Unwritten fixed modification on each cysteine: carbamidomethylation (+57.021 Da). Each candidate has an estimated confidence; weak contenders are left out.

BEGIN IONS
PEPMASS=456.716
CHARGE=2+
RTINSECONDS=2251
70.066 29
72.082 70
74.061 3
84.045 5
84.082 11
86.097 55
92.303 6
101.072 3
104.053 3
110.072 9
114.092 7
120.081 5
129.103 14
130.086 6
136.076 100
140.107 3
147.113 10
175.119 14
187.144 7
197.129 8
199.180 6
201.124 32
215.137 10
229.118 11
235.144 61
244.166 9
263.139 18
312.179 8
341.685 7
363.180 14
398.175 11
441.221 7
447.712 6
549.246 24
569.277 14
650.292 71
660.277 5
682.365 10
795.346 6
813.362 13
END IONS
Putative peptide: VYTGEMGR
Estimated probability: 0.99
Molecular formula: C38H61N11O13S
Calculated mass: 911.4171 Da
Species: Mus musculus
Observed mass: 911.417 Da
Residues whose order the peaks leave open: G4-E5, M6-G7
Fragment assignments: 72.082 -> imm(V), 74.061 -> imm(T), 84.045 -> imm(E-H2O), 104.053 -> imm(M), 136.076 -> imm(Y), 175.119 -> y1, 235.144 -> a2, 263.139 -> b2, 363.180 -> y3, 398.175 -> y7-H2O++, 447.712 -> precursor-H2O++, 549.246 -> y5, 650.292 -> y6, 795.346 -> y7-H2O, 813.362 -> y7

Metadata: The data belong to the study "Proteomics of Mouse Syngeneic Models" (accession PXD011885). The sample is from Mus musculus. Conditions of this sample: strain: EMT6; tumor type: breast cancer; extract: membrane-enriched fraction. The protease used was trypsin. The mass spectrometer used was Q Exactive, with HCD as the fragmentation method.